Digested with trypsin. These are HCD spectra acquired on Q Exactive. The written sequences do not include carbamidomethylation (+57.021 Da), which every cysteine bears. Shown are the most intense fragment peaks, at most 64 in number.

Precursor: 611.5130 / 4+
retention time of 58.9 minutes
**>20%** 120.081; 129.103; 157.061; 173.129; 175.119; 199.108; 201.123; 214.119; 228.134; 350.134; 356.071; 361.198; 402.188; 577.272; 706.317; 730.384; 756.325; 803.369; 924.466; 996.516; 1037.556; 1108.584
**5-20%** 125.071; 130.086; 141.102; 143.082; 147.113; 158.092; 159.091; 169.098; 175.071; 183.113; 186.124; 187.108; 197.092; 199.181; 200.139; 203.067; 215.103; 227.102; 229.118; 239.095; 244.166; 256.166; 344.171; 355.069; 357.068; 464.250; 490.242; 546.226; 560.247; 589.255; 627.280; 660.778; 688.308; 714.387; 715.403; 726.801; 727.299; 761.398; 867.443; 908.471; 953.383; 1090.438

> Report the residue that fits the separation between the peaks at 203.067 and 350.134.
The interval measures 147.067 and matches phenylalanine (F), residue mass 147.068.

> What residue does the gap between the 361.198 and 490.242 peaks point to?
The observed gap, 129.044, agrees with the residue mass of glutamate (E), 129.043.

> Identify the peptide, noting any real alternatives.
  SN(+0.98)FVDHHDHFTNSTPESEWR [secure]

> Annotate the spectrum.
imm. F 120.081
y(6) 803.369
y(4) 577.272
y(2) 361.198
y(5) 706.317
y(1) 175.119
y(6)²⁺ 402.188
internal TP 199.108
b(3) 350.134
internal VD-CO 187.108
internal PE 227.102
imm. W 159.091
y(15)³⁺ 627.280
y(3) 490.242
a(2) 175.071
internal VD 215.103
b(8) 953.383
y(2)-NH3 344.171
y(1)-NH3 158.092
y(5)-H2O 688.308
b(5)-H2O 546.226
b(2) 203.067
b(11)-H2O²⁺ 660.778
b(12)²⁺+i 727.299
b(9) 1090.438
y(4)-NH3 560.247
b(12)²⁺ 726.801